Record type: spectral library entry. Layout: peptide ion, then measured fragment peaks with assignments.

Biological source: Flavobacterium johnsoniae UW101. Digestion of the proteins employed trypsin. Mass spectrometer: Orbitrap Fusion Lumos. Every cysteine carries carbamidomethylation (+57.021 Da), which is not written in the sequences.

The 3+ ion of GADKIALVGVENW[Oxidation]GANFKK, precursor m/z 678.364
<peaks>
'1265.623' '243' y11
'1248.601' '234' y11-NH3
'1214.525' '120'
'1109.532' '568' y9
'1108.502' '229'
'1092.516' '280' y9-NH3
'1091.530' '190' y9-H2O
'1051.481' '790'
'1041.506' '156'
'980.490' '412' y8
'962.488' '204'
'942.505' '186'
'940.463' '474'
'936.456' '504'
'932.469' '159'
'927.447' '140'
'924.550' '269' b10
'908.460' '415'
'882.946' '245'
'866.452' '208' y7
'848.439' '602'
'837.382' '171'
'825.481' '999' b9
'819.376' '118'
'815.401' '128'
'805.408' '214'
'779.438' '334'
'768.458' '299' b8
'707.355' '198'
'684.356' '135'
'683.361' '114'
'670.318' '179'
'669.393' '544' b7
'669.326' '409'
'664.377' '581' y6
'663.996' '123'
'661.325' '160'
'649.306' '129'
'606.306' '133'
'572.779' '130'
'565.305' '199'
'556.308' '343' b6
'546.301' '209'
'537.753' '120'
'485.270' '332' b5
'467.258' '142' b5-H2O
'424.724' '503'
'422.277' '142' y3
'420.208' '822'
'355.171' '301'
'341.219' '117' internal-ALVG
'305.182' '679'
'276.170' '127'
'256.166' '142' internal-VGV
'248.160' '238'
'244.129' '207'
'244.092' '129' b3
'226.118' '125'
'186.087' '132'
'185.128' '157'
'178.218' '188'
'175.086' '218'
'165.014' '143'
'157.097' '151'
</peaks>
Confidence in the match: 90%

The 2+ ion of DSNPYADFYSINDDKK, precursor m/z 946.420
<peaks>
'1576.739' '284' y13 isotope
'1575.734' '243' y13
'1478.675' '253' y12
'1414.808' '171'
'1413.798' '126'
'1408.691' '168'
'1328.645' '272'
'1327.639' '198'
'1315.617' '999' y11
'1310.631' '433'
'1309.629' '370'
'1300.724' '440'
'1265.643' '168'
'1257.606' '195'
'1256.604' '171'
'1244.580' '886' y10
'1239.595' '246'
'1238.594' '189'
'1229.687' '312'
'1227.560' '140' y10-NH3
'1181.557' '119'
'1129.553' '608' y9
'1116.601' '524'
'988.507' '340'
'982.484' '601' y8
'937.486' '163'
'873.478' '274'
'819.422' '586' y7
'788.871' '285' y13^2+ isotope
'788.374' '203' y13^2+
'732.387' '157' y6
'619.305' '363' y5
'594.256' '137' internal-PYADF
'589.332' '146'
'560.201' '127' b5-NH3
'559.300' '111'
'546.259' '132'
'541.289' '186'
'505.262' '111' y4
'478.193' '155'
'465.199' '172'
'463.222' '117'
'461.167' '123'
'460.183' '212'
'447.188' '726' internal-PYAD
'433.172' '127'
'414.164' '187' b4
'390.236' '190' y3
'350.135' '151' internal-YAD
'332.194' '210'
'332.161' '300' internal-PYA
'331.126' '196'
'318.145' '297'
'317.109' '242' b3
'313.116' '135'
'277.118' '257'
'275.208' '355' y2
'261.124' '311'
'249.123' '139'
'244.093' '213'
'235.108' '171'
'233.128' '604'
'218.151' '171'
'203.066' '170' b2
</peaks>
Confidence in the match: 99%

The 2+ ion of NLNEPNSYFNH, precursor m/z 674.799
<peaks>
'1245.526' '59'
'1121.465' '242' y9
'1108.601' '55'
'1104.444' '115' y9-NH3
'1086.440' '70'
'1018.550' '83'
'1007.425' '77' y8
'989.408' '116' y8-H2O
'961.522' '59'
'878.380' '839' y7
'861.355' '185' y7-NH3
'809.779' '76'
'804.113' '52'
'781.330' '161' y6
'687.585' '51'
'667.285' '209' y5
'642.286' '54'
'609.268' '57' y10-NH3^2+
'580.251' '114' y4
'471.221' '82' b4
'454.193' '63' b4-NH3
'446.196' '48'
'439.695' '131' y7^2+
'417.188' '296' y3
'400.160' '76' y3-NH3
'367.162' '63'
'342.178' '175' b3
'325.151' '128' b3-NH3
'313.345' '46'
'308.124' '80'
'299.135' '75' internal-PNS
'278.975' '48'
'270.120' '230' y2
'253.093' '83' y2-NH3
'252.109' '70' y2-H2O
'244.093' '184' internal-NE
'235.083' '49'
'228.134' '576' b2
'226.083' '125' internal-NE-H2O
'216.097' '89' internal-NE-CO
'212.103' '76' internal-PN
'211.107' '94' b2-NH3
'201.123' '64'
'200.139' '999' a2
'196.764' '44'
'186.124' '45'
'185.164' '45'
'183.113' '251'
'183.104' '59'
'180.688' '42'
'173.653' '44'
'170.450' '41'
'166.774' '42'
'156.077' '205' y1
'155.118' '149'
'153.647' '42'
'147.113' '107'
'137.245' '37'
'136.076' '51' imm Y
'130.086' '61'
'129.924' '34'
'129.107' '35'
'129.102' '225'
'120.081' '65' imm F
</peaks>
Confidence in the match: 99%

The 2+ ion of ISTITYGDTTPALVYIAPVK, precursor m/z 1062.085
<peaks>
'1708.911' '233' y16
'1607.866' '273' y15
'1444.803' '537' y14
'1387.782' '132' y13
'1272.754' '210' y12
'1171.708' '228' y11
'1102.575' '55'
'1070.661' '761' y10
'918.458' '105'
'902.570' '92' y8
'900.449' '68'
'789.488' '142' y7
'755.391' '75'
'737.383' '68'
'728.433' '145'
'690.419' '379' y6
'657.397' '174' internal-PALVYI
'615.350' '68'
'548.272' '97'
'544.313' '229' internal-PALVY
'530.261' '134'
'527.355' '187' y5
'520.204' '55'
'516.314' '57'
'512.251' '98'
'502.193' '56'
'498.292' '68' b5-H2O
'482.298' '61'
'480.281' '77'
'437.167' '91' internal-TYGD
'414.271' '553' y4
'403.219' '86' internal-STIT
'397.244' '111' b4-H2O
'387.260' '77'
'385.208' '392'
'381.250' '240' internal-PALV
'376.224' '66' internal-LVY
'369.250' '62'
'367.197' '167'
'360.192' '102'
'353.255' '92'
'351.239' '70'
'343.234' '597' y3
'336.119' '77' internal-YGD
'316.186' '84' internal-TIT
'302.171' '140' b3
'298.176' '159' internal-TIT-H2O
'284.160' '999' b3-H2O
'282.181' '212' internal-PAL
'266.150' '366'
'265.118' '125' internal-TY
'249.160' '59'
'247.108' '61' internal-TY-H2O
'239.139' '57'
'237.123' '159' internal-TY-CO
'215.139' '239' internal-TI
'201.123' '81' b2
'197.128' '172' internal-PV
'189.087' '62' internal-ST
'187.144' '233' internal-TI-CO
'183.113' '86' b2-H2O
'171.076' '57' internal-ST-H2O
'169.133' '140' internal-PV-CO
'169.097' '92' internal-PA
</peaks>
Confidence in the match: 99%